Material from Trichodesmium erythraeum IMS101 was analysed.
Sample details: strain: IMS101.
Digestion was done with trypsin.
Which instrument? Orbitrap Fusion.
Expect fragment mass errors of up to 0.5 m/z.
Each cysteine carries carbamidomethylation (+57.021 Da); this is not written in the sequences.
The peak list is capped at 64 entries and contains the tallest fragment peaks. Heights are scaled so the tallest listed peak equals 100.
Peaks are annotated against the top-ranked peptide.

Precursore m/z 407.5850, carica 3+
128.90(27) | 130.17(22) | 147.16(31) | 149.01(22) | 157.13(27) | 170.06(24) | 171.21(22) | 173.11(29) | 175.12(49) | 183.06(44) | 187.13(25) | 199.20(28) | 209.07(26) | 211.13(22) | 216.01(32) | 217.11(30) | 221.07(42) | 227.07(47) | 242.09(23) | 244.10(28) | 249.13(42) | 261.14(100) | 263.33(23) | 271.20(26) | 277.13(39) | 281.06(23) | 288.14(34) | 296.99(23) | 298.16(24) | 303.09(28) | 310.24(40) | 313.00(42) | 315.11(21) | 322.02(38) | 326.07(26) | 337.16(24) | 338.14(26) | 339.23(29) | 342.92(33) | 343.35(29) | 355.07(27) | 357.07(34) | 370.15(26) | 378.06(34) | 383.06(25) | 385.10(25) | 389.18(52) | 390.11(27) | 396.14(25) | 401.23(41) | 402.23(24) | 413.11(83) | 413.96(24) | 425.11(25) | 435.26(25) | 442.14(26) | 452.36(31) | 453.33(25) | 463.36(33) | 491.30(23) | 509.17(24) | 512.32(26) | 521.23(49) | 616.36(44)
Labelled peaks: 147.16 = y1 | 242.09 = b2 | 261.14 = y2 | 339.23 = b3 | 435.26 = b4-17 | 452.36 = b4 | 521.23 = y4
Best match: KLPIFTFINK
Probability correct: 0.99
Modified residues: none
Formula: C61H97N13O13
Calculated monoisotopic mass: 1219.7329 Da
Error: +0.2 ppm
Intensity explained: 14%
Cleavages seen: 6 of 9
Source protein: Peptide chain release factor 3 (prfC, Q110K2)
Residues: 137-146
Taxon: Trichodesmium erythraeum
Measured neutral mass: 1219.733 Da
Order not fixed by the main ion series: K1-L2, F5-T6, F7-I8